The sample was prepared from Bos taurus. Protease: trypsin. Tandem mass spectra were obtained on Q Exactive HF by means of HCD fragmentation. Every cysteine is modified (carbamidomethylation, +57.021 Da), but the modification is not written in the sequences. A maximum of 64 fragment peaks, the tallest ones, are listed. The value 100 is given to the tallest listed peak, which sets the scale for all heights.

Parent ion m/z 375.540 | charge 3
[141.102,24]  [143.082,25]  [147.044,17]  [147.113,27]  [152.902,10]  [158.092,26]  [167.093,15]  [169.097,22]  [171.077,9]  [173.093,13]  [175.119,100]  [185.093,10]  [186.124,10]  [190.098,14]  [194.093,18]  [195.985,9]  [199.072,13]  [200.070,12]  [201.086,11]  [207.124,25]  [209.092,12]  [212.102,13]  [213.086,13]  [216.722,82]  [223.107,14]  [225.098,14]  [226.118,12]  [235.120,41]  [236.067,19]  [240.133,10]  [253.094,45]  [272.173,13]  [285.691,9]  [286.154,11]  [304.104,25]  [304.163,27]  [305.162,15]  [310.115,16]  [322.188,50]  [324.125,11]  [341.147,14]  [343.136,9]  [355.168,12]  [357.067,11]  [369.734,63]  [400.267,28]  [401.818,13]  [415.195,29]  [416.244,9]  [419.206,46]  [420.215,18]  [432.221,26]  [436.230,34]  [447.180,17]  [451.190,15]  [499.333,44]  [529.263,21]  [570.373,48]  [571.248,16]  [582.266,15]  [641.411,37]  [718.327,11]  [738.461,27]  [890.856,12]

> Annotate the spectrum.
143.082: b2 | 158.092: y1-NH3 | 175.119: y1 | 240.133: int. PAA | 272.173: y2 | 285.691: y5 2+ | 369.734: y7 2+ | 400.267: y3 | 499.333: y4 | 570.373: y5 | 641.411: y6 | 738.461: y7

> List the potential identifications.
* AAEDPAAVKPR [0.99]

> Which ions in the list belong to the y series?
y1, y2, y3, y4, y5, y6 and y7.

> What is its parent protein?
Alpha-L-iduronidase (IDUA, A0AAA9TNQ4), residues 505 to 515.

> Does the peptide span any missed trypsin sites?
Zero missed sites.

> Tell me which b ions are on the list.
b2.